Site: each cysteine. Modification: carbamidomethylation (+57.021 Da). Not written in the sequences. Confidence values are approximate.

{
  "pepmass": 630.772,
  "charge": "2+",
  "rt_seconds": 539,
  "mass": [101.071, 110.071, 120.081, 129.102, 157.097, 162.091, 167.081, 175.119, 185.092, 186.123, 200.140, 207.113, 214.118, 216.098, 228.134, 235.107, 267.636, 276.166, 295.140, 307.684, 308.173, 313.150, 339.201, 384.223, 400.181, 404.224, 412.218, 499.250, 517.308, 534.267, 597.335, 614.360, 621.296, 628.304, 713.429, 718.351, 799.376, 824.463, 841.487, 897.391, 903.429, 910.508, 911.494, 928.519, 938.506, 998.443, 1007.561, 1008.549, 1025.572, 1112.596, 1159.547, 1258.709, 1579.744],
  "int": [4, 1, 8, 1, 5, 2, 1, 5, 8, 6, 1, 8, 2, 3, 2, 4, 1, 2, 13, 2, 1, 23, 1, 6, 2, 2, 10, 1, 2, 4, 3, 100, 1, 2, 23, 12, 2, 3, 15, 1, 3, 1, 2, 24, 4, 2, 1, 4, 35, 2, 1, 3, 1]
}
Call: FDTDDELSYR, good
Elemental formula: C54H77N13O22
Calculated mass: 1259.5306 Da
Bond coverage: 3 of 9
Peaks accounted for:
175.119  y1+
897.391  y7+
998.443  y8+
235.107  a2+
120.081  immonium F

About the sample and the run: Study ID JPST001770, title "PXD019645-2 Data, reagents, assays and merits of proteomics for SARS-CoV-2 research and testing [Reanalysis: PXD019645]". Proteolytic enzyme: trypsin. Run on Orbitrap Fusion Lumos.